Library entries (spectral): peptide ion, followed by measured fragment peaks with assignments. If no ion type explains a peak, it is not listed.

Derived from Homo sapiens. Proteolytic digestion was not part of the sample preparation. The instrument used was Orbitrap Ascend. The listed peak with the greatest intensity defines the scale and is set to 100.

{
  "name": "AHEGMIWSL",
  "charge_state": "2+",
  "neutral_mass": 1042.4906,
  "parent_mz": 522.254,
  "moz": [132.102,159.092,201.124,209.103,219.134,338.145,513.243,526.209,639.292,797.373,825.371,894.389,912.401],
  "RelativeIntensity": [58.2,40.7,15.5,12.9,72.6,10.2,8.9,26.8,100.0,11.8,83.0,26.8,25.6],
  "annotation": ["y1","W immonium","y2-H2O","b2","y2","b3","p-H2O^2","b5","b6","a7","b7","b8-H2O","b8"]
}
Probability correct: 0.99